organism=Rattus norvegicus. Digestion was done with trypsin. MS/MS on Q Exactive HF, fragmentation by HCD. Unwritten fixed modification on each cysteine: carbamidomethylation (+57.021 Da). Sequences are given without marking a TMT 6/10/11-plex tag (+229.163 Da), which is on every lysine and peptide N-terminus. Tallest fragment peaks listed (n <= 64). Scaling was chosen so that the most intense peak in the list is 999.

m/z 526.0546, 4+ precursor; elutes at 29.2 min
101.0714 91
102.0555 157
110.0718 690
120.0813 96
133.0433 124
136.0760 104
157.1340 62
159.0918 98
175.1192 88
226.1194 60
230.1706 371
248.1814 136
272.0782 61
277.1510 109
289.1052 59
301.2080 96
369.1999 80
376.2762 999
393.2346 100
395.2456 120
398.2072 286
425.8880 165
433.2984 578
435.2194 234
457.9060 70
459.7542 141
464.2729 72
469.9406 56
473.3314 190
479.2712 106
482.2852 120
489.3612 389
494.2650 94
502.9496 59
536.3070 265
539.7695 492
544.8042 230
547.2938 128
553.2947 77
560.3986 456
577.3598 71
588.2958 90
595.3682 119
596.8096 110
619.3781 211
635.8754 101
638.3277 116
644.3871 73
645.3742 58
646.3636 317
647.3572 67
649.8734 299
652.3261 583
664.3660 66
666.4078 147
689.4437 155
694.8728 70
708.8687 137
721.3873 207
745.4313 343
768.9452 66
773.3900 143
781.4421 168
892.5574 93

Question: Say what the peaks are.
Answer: 175.1192 y1 +R, 369.1999 y3 +HG, 482.2852 y4 +L, 595.3682 y5 +L, 666.4078 y6 +A, 544.8042 b5(2+), 649.8734 b7(2+) +PL, 479.2712 b8(3+) +H, 502.9496 b9(3+) +A, 464.2729 y4-18, 101.0714 Imm-Q, 102.0555 Imm-E, 110.0718 Imm-H, 230.1706 intact tag

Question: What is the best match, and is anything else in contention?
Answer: QDEEKPLHALLHGR
Chance of being right: 99%
Probable second peptide in the scan: TSEVVIGQCK, charge 3, m/z 526.97; its peaks: 376.2762 y1, 536.3070 y2, 547.2938 b3, 646.3636 b4, 664.3660 y3, 721.3873 y4, 745.4313 b5